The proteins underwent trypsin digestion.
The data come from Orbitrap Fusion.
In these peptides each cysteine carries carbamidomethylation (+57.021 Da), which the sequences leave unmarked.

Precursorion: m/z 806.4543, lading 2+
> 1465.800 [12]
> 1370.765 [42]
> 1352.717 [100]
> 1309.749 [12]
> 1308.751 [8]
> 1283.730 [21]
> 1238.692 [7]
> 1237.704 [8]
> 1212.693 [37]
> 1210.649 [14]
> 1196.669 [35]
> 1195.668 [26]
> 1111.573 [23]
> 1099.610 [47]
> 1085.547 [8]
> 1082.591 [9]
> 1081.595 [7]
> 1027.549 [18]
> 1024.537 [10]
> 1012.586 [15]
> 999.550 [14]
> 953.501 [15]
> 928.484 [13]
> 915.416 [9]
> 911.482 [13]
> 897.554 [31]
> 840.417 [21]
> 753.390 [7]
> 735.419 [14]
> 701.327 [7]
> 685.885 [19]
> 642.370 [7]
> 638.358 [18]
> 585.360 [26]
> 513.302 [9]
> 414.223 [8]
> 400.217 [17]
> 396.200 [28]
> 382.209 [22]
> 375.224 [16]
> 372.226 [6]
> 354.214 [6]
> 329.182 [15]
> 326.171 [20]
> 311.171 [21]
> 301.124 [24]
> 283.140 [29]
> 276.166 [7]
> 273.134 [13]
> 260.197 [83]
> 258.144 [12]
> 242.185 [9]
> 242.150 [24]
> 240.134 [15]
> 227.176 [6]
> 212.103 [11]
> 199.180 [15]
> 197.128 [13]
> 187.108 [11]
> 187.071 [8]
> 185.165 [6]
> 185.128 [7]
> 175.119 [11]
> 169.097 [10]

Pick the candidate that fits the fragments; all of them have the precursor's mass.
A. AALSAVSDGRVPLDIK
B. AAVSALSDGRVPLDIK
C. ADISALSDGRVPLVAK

Candidate B, AAVSALSDGRVPLDIK. The matched b and y ions number 13 for A, 20 for B and 3 for C.

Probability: 99%
Labelled peaks:
- y2 +IK, 260.197
- y3 +D, 375.224
- y5 +PL, 585.360
- y8 +GRV, 897.554
- y9 +D, 1012.586
- y10 +S, 1099.610
- y11 +L, 1212.693
- y12 +A, 1283.730
- y12(2+), 642.370
- y13 +S, 1370.765
- y13(2+), 685.885
- y14(2+) +V, 735.419
- b3 +AAV, 242.150
- b4 +S, 329.182
- b5 +A, 400.217
- b6 +L, 513.302
- b10, 928.484
- b11 +V, 1027.549
- b14 +PLD, 1352.717
- b15 +I, 1465.800
- y2-H2O, 242.185
- y10-H2O, 1081.595
- y10-NH3, 1082.591
- y11-NH3, 1195.668
- b4-H2O, 311.171
- b5-H2O, 382.209
- a5, 372.226
- int. VS-H2O, 169.097
- int. AL, 185.128
- int. VS, 187.108
- int. VP, 197.128
- int. AVS-H2O, 240.134
- int. AVS, 258.144
- int. PLD, 326.171
- y11-NH3+i, 1196.669